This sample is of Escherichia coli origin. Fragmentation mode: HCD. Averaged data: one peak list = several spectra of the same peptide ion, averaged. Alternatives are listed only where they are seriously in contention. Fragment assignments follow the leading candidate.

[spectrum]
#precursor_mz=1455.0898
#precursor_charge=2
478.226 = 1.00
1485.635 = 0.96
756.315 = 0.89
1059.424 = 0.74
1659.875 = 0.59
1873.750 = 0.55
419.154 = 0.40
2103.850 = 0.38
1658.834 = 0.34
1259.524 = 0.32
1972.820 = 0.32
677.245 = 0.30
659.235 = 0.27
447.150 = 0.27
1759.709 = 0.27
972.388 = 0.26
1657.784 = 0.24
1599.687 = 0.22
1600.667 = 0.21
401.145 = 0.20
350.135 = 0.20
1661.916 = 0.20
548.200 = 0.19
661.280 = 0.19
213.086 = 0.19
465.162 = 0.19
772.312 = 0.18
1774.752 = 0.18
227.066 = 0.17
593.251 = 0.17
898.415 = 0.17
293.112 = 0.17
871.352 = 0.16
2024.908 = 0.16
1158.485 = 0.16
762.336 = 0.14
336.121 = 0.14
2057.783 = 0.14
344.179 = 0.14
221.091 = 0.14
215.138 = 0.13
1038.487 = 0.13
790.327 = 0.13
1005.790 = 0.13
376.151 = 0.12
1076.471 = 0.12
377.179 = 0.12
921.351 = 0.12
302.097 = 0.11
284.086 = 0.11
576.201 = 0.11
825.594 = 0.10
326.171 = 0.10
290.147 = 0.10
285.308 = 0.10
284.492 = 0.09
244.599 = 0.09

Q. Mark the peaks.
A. 478.226 = y4 | 1485.635 = y13 | 756.315 = y6 | 1059.424 = y9 | 1873.750 = y16 | 419.154 = a4 | 1259.524 = y11 | 1972.820 = y17 | 677.245 = b6 | 659.235 = b6-H2O | 447.150 = b4 | 1759.709 = y15 | 972.388 = y8 | 1599.687 = y14 | 1600.667 = y14 isotope | 350.135 = internal GYE | 548.200 = a5 | 465.162 = internal DGYE | 772.312 = b7-H2O | 227.066 = b2 | 593.251 = y5 | 293.112 = internal YE | 871.352 = y7 | 1158.485 = y10 | 762.336 = a7 | 336.121 = internal DGY | 344.179 = internal ETI | 221.091 = internal GY | 215.138 = internal TI | 790.327 = b7 | 377.179 = y3 | 284.086 = b3 | 576.201 = b5 | 326.171 = internal ETI-H2O | 290.147 = y2

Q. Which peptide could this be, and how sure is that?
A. E(-18.01)DGYETIM(+15.99)VNC(+57.02)NPETVSTDYDTSDR
Estimated confidence: 99%